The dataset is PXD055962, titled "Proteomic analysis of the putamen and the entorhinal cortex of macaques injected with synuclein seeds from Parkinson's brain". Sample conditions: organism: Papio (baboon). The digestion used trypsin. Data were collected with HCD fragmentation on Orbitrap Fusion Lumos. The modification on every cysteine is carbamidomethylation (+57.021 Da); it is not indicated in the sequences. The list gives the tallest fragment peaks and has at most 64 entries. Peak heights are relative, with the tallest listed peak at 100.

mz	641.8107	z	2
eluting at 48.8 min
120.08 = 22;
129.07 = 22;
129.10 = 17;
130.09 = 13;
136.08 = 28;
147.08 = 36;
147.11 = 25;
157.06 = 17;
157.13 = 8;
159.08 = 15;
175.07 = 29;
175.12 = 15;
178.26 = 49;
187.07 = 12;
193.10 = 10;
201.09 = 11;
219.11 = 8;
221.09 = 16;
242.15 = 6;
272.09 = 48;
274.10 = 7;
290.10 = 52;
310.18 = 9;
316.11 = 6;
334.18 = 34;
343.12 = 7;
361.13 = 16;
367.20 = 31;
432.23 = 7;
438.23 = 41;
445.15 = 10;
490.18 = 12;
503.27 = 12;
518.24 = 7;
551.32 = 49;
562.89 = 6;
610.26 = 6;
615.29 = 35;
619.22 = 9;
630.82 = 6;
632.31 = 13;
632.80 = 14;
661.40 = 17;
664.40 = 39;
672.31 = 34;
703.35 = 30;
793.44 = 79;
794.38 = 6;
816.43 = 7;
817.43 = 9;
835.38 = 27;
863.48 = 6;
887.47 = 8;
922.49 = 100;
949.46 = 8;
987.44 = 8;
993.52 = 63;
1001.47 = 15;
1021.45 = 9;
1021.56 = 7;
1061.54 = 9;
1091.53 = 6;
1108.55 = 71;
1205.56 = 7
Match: SSDAEEILAGYK (very strong)
PTMs: none | Theoretical neutral mass: 1281.6089 Da | Share of listed intensity explained: 68% | Bonds covered: 10 of 11 | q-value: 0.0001 | Protein: Asparagine--tRNA ligase, cytoplasmic (NARS1, A0A2I3LUD7) | Order not fixed by the main ion series: none
Peaks accounted for: {"y8": 922.49, "y7": 793.44, "y10": 1108.55, "y9": 993.52, "b3": 290.10, "y5": 551.32, "b3-H2O": 272.09, "y4": 438.23, "y6": 664.40, "a2": 147.08, "y3": 367.20, "b2": 175.07, "imm. Y": 136.08, "y1": 147.11, "internal AG": 129.07, "y1-H2O": 129.10, "b2-H2O": 157.06, "internal GY": 221.09, "b4": 361.13, "internal DA-CO": 159.08, "parent-H2O 2+": 632.80, "y1-NH3": 130.09, "b5": 490.18, "internal DA": 187.07, "internal AE": 201.09, "internal GY-CO": 193.10, "internal DAEE": 445.15, "y2": 310.18, "b6": 619.22, "b4-H2O": 343.12, "internal SDA": 274.10, "internal DAE": 316.11, "internal LAG": 242.15, "y10-NH3": 1091.53}